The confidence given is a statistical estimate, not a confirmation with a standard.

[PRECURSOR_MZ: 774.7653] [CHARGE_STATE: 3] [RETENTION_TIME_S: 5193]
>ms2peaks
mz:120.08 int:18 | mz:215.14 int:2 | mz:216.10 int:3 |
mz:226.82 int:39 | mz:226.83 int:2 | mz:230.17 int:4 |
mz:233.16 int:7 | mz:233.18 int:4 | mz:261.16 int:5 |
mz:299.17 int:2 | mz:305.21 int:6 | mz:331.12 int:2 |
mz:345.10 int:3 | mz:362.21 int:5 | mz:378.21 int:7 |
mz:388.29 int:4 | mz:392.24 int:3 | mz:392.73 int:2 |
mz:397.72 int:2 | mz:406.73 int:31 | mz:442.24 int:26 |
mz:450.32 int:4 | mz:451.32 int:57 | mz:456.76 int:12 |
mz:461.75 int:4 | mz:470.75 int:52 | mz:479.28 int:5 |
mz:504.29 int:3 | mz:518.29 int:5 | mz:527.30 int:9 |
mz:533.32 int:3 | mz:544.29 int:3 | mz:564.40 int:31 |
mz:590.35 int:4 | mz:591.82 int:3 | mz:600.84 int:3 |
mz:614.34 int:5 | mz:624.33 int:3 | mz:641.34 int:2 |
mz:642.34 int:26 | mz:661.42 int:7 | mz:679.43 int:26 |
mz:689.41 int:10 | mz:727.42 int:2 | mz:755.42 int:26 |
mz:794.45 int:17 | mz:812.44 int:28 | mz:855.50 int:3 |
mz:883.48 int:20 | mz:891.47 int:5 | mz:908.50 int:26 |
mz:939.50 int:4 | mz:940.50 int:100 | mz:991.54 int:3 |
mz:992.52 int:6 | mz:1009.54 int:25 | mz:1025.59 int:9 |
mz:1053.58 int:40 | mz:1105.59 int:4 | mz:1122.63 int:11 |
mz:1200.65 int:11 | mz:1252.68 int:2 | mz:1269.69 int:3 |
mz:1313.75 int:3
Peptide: [TMTpro]-SSYLGAGLFLTNDDLK[TMTpro]
How sure: 0.99
Precursor mass error: -1.0 ppm | Bond coverage: 15 of 15 | Source protein: ABC-type organic solvent transporter, solute-binding periplasmic protein (Bd3120, Q6MIN3) | Protein positions: 435-450 | Observed mass: 2321.274 Da
Ions assigned: b7 (940.50); y1 (451.32); b8 (1053.58); y2 (564.40); b5 (812.44); y3 (679.43); y5 (908.50); b3 (642.34); b4 (755.42); y6 (1009.54); b6 (883.48); F immonium (120.08); y4 (794.45); y7 (1122.63); b9 (1200.65); a8 (1025.59); y3-H2O (661.42); internal-LF-CO (233.16); y6-NH3 (992.52); intact tag (305.21); y5-NH3 (891.47); internal-LF (261.16); a3 (614.34); b2 (479.28); internal-FLT (362.21); y7-NH3 (1105.59); internal-NDD (345.10); b10 (1313.75); b3-H2O (624.33); y6-H2O (991.54); y8 (1269.69); b1 (392.24); internal-TN (216.10); internal-LGAG (299.17); y8-NH3 (1252.68); internal-LT (215.14); internal-TND (331.12)

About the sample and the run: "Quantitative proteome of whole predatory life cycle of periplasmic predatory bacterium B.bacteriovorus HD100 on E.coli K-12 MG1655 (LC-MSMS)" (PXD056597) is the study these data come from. Sample organism: Bdellovibrio bacteriovorus HD100. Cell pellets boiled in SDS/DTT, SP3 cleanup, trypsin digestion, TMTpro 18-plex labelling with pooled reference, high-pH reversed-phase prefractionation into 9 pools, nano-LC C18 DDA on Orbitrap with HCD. Experimental condition: strain: HD100 and K-12 MG1655; material: cell pellet; genotype: wild type; medium: Ca/HEPES buffer. Protein digestion was performed with trypsin. Instrument of acquisition: Orbitrap Fusion Lumos.